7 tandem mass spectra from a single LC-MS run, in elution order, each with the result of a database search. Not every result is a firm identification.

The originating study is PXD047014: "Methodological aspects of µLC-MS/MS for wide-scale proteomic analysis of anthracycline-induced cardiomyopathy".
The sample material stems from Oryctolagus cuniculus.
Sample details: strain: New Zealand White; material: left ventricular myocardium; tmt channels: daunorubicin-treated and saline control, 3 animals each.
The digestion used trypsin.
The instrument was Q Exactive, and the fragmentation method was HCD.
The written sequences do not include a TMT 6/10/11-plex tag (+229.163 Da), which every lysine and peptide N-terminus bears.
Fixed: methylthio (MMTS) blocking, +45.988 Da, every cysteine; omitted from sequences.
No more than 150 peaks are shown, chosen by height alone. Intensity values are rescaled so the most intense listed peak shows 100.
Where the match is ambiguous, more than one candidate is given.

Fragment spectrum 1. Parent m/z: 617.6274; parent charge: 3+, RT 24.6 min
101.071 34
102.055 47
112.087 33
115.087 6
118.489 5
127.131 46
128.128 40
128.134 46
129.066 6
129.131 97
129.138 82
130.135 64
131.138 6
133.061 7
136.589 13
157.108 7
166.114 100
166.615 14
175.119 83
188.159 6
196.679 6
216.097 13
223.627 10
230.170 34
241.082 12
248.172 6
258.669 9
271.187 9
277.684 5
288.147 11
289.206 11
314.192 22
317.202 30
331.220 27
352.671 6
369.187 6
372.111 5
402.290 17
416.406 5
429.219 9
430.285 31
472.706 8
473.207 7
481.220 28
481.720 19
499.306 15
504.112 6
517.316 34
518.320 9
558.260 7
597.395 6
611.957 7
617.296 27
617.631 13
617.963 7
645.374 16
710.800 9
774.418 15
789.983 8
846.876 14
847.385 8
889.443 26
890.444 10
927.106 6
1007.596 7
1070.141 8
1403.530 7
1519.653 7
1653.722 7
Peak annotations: 101.071 (Q immonium), 102.055 (E immonium), 112.087 (R-NH3 immonium), 127.131 (reporter ion), 128.128 (reporter ion), 128.134 (reporter ion), 129.131 (reporter ion), 129.138 (reporter ion), 130.135 (reporter ion), 131.138 (reporter ion), 157.108 (y1-H2O), 166.114 (y2 2+), 166.615 (y2 2+ M+1), 175.119 (y1), 216.097 (internal-SQ), 223.627 (y3 2+), 230.170 (whole tag), 288.147 (y4 2+), 289.206 (a1), 314.192 (y2-NH3), 317.202 (b1), 331.220 (y2), 352.671 (y5 2+), 402.290 (a2), 429.219 (y3-NH3), 430.285 (b2), 472.706 (y7-NH3 2+), 473.207 (y7-NH3 2+ M+1), 481.220 (y7 2+), 481.720 (y7 2+ M+1), 499.306 (b3-H2O), 517.316 (b3), 518.320 (b3 M+1), 558.260 (y4-NH3), 617.296 (p 3+), 617.631 (p 3+ M+1), 617.963 (p 3+ M+2), 645.374 (b4), 710.800 (y11 2+), 774.418 (b5), 889.443 (b6), 890.444 (b6 M+1), 1519.653 (b11)
Call: SLSQEDQEEEDRR picked at isotope +1
P(correct): 0.90
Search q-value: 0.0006; Order taken from the database: Q7-E8

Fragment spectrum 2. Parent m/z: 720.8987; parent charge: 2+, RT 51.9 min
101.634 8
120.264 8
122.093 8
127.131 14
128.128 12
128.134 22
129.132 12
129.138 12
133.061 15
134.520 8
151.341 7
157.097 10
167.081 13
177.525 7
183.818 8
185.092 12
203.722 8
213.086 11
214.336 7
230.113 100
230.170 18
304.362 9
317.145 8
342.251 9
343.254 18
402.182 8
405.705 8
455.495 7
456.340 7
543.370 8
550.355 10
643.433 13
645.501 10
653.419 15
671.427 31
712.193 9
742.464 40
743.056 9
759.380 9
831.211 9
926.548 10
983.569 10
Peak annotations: 127.131 (reporter ion), 128.128 (reporter ion), 128.134 (reporter ion), 129.132 (reporter ion), 129.138 (reporter ion), 133.061 (y1), 157.097 (internal-PS-CO), 167.081 (internal-PS-H2O), 185.092 (internal-PS), 213.086 (y2-NH3), 230.113 (y2), 230.170 (whole tag), 317.145 (y3), 343.254 (b1), 456.340 (b2), 543.370 (b3), 643.433 (a4), 653.419 (b4-H2O), 671.427 (b4), 742.464 (b5), 926.548 (b7)
Call: ILSQAPSTPSPN
P(correct): 0.99
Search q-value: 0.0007; Order taken from the database: P6-S7, T8-P9

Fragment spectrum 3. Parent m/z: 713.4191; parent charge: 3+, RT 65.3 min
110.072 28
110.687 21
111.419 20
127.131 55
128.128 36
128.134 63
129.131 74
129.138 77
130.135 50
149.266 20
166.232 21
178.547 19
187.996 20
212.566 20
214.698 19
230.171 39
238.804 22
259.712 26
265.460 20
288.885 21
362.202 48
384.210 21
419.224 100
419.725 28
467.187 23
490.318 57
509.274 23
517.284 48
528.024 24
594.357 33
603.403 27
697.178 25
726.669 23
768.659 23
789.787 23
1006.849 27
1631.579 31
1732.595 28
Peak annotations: 110.072 (H immonium), 127.131 (reporter ion), 128.128 (reporter ion), 128.134 (reporter ion), 129.131 (reporter ion), 129.138 (reporter ion), 130.135 (reporter ion), 230.171 (whole tag), 362.202 (b4 2+), 419.224 (b5 2+), 419.725 (b5 2+ M+1), 490.318 (y2), 517.284 (b7-H2O 2+), 594.357 (b3), 603.403 (y3)
Call: QVHENLTQLELINK picked at isotope +1
P(correct): 0.80
Runners-up: something else (prob. 0.20)

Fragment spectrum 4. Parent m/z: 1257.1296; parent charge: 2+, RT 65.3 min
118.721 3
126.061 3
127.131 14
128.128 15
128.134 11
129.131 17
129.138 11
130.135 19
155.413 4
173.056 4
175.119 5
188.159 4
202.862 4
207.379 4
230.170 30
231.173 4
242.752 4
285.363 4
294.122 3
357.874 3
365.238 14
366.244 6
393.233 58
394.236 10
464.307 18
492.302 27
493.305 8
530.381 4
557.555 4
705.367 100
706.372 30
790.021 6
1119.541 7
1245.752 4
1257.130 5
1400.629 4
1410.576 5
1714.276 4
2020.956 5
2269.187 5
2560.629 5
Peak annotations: 127.131 (reporter ion), 128.128 (reporter ion), 128.134 (reporter ion), 129.131 (reporter ion), 129.138 (reporter ion), 130.135 (reporter ion), 175.119 (y1), 230.170 (whole tag), 231.173 (whole tag M+1), 365.238 (a1), 366.244 (a1 M+1), 393.233 (b1), 394.236 (b1 M+1), 464.307 (a2), 492.302 (b2), 493.305 (b2 M+1), 705.367 (y7), 706.372 (y7 M+1), 1119.541 (y11), 2020.956 (y21)
Call: YVPGTSGSSNTLPTTDPFTGAGR picked at isotope +1
P(correct): 0.60
Runners-up: something else (prob. 0.40)

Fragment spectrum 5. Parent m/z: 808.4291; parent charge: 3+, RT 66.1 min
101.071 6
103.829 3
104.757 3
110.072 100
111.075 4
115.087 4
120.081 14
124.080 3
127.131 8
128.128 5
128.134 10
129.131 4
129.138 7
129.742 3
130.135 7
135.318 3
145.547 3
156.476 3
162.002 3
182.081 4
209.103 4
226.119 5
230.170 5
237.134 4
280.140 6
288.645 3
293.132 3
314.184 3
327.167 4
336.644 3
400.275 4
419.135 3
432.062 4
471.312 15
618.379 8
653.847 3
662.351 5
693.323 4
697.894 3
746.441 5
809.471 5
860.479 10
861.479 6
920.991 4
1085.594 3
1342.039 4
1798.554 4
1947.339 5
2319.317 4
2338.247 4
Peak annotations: 101.071 (Q immonium), 110.072 (H immonium), 111.075 (H immonium M+1), 120.081 (F immonium), 127.131 (reporter ion), 128.128 (reporter ion), 128.134 (reporter ion), 129.131 (reporter ion), 129.138 (reporter ion), 130.135 (reporter ion), 182.081 (y1), 209.103 (internal-HA), 226.119 (internal-PQ), 230.170 (whole tag), 237.134 (internal-HV), 280.140 (internal-HAA), 327.167 (internal-PQT), 400.275 (b2), 471.312 (b3), 618.379 (b4), 653.847 (b10-NH3 2+), 662.351 (b10 2+), 746.441 (b5), 860.479 (b6), 861.479 (b6 M+1), 1085.594 (b8)
Call: AVAFQNPQTHVIENLHAAAY
P(correct): 0.90
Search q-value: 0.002; Order taken from the database: A1-V2, P7-Q8, T9-H10, V11-A19

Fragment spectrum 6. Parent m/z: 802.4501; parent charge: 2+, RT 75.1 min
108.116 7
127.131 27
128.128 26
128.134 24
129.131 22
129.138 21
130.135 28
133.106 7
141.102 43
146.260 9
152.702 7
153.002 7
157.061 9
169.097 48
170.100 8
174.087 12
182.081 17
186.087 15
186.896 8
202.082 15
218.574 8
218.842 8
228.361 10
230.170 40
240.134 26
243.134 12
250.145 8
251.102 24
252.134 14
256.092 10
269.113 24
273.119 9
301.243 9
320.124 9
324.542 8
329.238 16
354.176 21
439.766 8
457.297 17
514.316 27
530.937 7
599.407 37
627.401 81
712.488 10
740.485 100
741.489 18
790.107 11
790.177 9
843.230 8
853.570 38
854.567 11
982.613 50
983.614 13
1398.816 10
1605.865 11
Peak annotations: 127.131 (reporter ion), 128.128 (reporter ion), 128.134 (reporter ion), 129.131 (reporter ion), 129.138 (reporter ion), 130.135 (reporter ion), 141.102 (internal-PA-CO), 169.097 (internal-PA), 170.100 (internal-PA M+1), 174.087 (internal-NS-CO), 182.081 (y1), 186.087 (internal-QG), 202.082 (internal-NS), 230.170 (whole tag), 240.134 (internal-PAA), 243.134 (internal-IE), 251.102 (y2-H2O), 269.113 (y2), 273.119 (internal-ANS), 301.243 (a1), 329.238 (b1), 354.176 (internal-PAAN), 457.297 (b2), 514.316 (b3), 599.407 (a4), 627.401 (b4), 712.488 (a5), 740.485 (b5), 741.489 (b5 M+1), 853.570 (b6), 854.567 (b6 M+1), 982.613 (b7), 983.614 (b7 M+1)
Call: VQGLLIEPAANSY
P(correct): 0.99
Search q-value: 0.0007; Order taken from the database: P8-N11

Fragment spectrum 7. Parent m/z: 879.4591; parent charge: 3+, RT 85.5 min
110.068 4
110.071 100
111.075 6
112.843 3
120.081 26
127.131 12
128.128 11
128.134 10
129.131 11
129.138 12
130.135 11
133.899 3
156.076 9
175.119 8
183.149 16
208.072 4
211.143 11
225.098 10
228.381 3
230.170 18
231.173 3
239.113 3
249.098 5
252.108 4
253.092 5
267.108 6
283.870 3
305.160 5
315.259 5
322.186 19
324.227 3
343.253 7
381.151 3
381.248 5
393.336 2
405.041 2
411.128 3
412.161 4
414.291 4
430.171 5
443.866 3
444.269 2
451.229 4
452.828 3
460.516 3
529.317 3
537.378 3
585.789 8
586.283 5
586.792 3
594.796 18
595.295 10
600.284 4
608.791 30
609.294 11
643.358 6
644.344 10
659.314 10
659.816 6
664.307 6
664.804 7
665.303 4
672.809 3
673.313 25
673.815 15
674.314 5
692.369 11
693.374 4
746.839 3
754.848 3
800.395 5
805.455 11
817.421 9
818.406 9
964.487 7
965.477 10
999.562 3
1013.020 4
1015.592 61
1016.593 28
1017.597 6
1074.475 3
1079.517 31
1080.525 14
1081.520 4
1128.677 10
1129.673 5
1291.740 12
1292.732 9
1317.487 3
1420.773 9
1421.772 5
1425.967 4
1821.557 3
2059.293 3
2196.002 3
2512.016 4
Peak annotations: 110.071 (H immonium), 111.075 (H immonium M+1), 120.081 (F immonium), 127.131 (reporter ion), 128.128 (reporter ion), 128.134 (reporter ion), 129.131 (reporter ion), 129.138 (reporter ion), 130.135 (reporter ion), 175.119 (y1), 183.149 (internal-LP-CO), 211.143 (internal-LP), 230.170 (whole tag), 231.173 (whole tag M+1), 239.113 (internal-HE-CO), 249.098 (internal-HE-H2O), 252.108 (internal-NH), 267.108 (internal-HE), 305.160 (y2-NH3), 315.259 (a1), 322.186 (y2), 324.227 (internal-LPI), 343.253 (b1), 381.151 (internal-NHE), 381.248 (internal-PILG), 412.161 (internal-HEY-H2O), 414.291 (b2), 430.171 (internal-HEY), 451.229 (y3), 529.317 (b3), 600.284 (b9-NH3 2+), 608.791 (b9 2+), 609.294 (b9 2+ M+1), 644.344 (b4), 664.307 (b10-H2O 2+), 664.804 (b10-NH3 2+), 665.303 (b10-NH3 2+ M+1), 673.313 (b10 2+), 673.815 (b10 2+ M+1), 674.314 (b10 2+ M+2), 692.369 (y6), 693.374 (y6 M+1), 754.848 (b11 2+), 800.395 (b6-H2O), 805.455 (y7), 818.406 (b6), 964.487 (b15-NH3 2+), 965.477 (b7), 1015.592 (y9), 1016.593 (y9 M+1), 1017.597 (y9 M+2), 1079.517 (b8), 1080.525 (b8 M+1), 1081.520 (b8 M+2), 1128.677 (y10), 1129.673 (y10 M+1), 1291.740 (y11), 1292.732 (y11 M+1), 1420.773 (y12), 1421.772 (y12 M+1)
Call: IAN[Deamidated]DSSFNHEYLPILGLAEFR
P(correct): 0.98
Order taken from the database: P13-I14, G16-A18